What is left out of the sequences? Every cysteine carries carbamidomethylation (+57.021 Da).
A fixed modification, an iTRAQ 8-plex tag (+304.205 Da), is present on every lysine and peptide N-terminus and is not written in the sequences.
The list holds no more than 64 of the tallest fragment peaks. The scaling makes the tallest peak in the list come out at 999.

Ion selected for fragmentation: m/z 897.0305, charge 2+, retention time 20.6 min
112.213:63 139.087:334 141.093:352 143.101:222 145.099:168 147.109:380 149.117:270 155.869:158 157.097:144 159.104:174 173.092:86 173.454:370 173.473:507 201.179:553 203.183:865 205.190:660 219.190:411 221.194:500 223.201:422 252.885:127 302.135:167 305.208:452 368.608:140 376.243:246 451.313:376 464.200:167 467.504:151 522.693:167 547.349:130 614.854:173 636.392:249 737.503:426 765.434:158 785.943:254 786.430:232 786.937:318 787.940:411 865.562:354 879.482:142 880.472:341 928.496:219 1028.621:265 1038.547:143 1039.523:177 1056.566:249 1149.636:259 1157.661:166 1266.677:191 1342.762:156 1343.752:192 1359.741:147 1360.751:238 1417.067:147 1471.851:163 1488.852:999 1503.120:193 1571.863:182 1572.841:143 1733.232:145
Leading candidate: KQYEANK
Match confidence: near certain
Not ruled out: -
Calculated mass: 1792.0611 Da
Share of listed intensity explained: 20%
Cleavages seen: 6 of 6
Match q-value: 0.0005
Precursor neutral mass: 1792.046 Da
Residues whose order the peaks leave open: none
Ion assignments: 305.208 tag ion | 451.313 y1 | 614.854 b5^2 | 636.392 y3 | 737.503 b1 | 765.434 y4 | 865.562 b2 | 928.496 y5 | 1028.621 b3 | 1038.547 y6-18 | 1039.523 y6-17 | 1157.661 b4

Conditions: The material is from Sus scrofa domesticus. The sample: run type: fraction series; strain: Duroc x Landrace x Large White crossbred; material: longissimus dorsi skeletal muscle; multiplexed diets: control (1.31% lysine), lysine deficiency (0.83% lysine), lysine rescue, pooled reference; fraction: 10. Enzyme: trypsin. Fragmentation by HCD; spectra measured on Orbitrap Fusion.